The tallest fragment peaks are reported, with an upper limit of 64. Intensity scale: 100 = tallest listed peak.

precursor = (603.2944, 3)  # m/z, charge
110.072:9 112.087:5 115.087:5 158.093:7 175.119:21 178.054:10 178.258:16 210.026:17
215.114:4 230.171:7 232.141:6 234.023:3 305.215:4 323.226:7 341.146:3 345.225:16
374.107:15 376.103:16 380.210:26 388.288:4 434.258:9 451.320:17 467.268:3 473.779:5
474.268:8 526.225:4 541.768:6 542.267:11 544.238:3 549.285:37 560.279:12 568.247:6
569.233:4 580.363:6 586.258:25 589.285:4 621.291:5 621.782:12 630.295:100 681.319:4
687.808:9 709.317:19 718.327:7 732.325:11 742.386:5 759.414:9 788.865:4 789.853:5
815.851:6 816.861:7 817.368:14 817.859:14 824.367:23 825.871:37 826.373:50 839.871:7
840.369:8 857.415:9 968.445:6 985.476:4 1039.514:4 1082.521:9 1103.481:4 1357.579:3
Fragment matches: 175.119 -> y1 +R; 232.141 -> y2 +G; 345.225 -> y3 +L; 474.268 -> y4 +E; 759.414 -> y6 +RE; 380.210 -> y6^2; 630.295 -> y10^2; 687.808 -> y11^2 +D; 434.258 -> b1 +[TMTpro]-E; 549.285 -> b2 +D; 709.317 -> b3 +C[Carbamidomethyl]; 732.325 -> b9^2; 788.865 -> b10^2 +L; 158.093 -> y1-NH3; 215.114 -> y2-NH3; 742.386 -> y6-NH3; 857.415 -> y7-NH3; 985.476 -> y8-NH3; 1082.521 -> y9-NH3; 541.768 -> y9-NH3^2; 621.291 -> y10-H2O^2; 621.782 -> y10-NH3^2; 1357.579 -> y11-NH3; 681.319 -> a3; 341.146 -> internal-PQD; 112.087 -> Imm-R-NH3; 305.215 -> intact tag
ID: [TMTpro]-EDC[Carbamidomethyl]PQDREELGR (confident, 99%)
Calculated mass: 1806.8491 Da
Backbone bonds with an ion: 8 of 11
Source protein: FAD-linked sulfhydryl oxidase ALR (Gfer, P56213)
Location: 86-97
Organism: Mus musculus
Precursor neutral mass: 1806.861 Da
Residues whose order the peaks leave open: P4-D6, R7-E8

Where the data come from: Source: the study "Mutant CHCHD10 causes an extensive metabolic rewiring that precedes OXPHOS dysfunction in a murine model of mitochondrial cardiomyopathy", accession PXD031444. The material is from Mus musculus. The sample: material: heart. Protease for the digest: trypsin. The peptide ions were fragmented by HCD; the mass spectrometer was Orbitrap Fusion Lumos.